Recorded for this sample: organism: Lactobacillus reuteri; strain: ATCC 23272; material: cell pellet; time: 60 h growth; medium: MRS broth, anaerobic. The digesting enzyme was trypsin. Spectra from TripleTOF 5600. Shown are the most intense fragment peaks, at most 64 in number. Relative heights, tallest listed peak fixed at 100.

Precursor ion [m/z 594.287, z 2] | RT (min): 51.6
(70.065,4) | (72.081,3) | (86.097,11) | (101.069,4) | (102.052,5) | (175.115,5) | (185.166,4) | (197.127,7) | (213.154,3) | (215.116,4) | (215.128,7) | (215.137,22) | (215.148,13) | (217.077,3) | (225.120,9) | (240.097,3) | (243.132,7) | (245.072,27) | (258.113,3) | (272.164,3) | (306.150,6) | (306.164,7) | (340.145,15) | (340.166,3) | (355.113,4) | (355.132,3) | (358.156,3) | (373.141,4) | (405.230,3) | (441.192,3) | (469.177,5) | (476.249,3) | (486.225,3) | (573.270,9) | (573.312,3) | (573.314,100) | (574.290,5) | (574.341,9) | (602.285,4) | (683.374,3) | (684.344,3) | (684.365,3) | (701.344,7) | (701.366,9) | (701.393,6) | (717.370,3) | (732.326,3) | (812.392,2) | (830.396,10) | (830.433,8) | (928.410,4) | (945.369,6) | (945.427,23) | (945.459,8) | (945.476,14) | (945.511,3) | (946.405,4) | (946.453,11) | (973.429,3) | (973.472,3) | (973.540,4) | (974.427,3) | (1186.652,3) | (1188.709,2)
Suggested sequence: EIDEQPAVMR
P(correct): 99%
Runners-up: n/a
Modifications: none
Molecular formula: C49H82N14O18S
Theoretical neutral mass: 1186.5652 Da
Explained intensity: 55%
Bonds covered: 8 of 9
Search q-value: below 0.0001
From protein: Glutamine--fructose-6-phosphate aminotransferase [isomerizing] (glmS, A5VIK5)
Location: 259-268
Species: Limosilactobacillus reuteri
Peak annotations:
70.065	imm. P
72.081	imm. V
86.097	imm. L/I
101.069	imm. Q
102.052	a1
175.115	y1
215.137	a2
217.077	internal-DE-CO
225.120	b2-H2O
243.132	b2
245.072	internal-DE
306.164	y2
340.145	b3-H2O
358.156	b3
405.230	y3
469.177	b4-H2O
476.249	y4
573.314	y5
684.344	y6-NH3
701.366	y6
812.392	y7-H2O
830.433	y7
928.410	y8-NH3
945.459	y8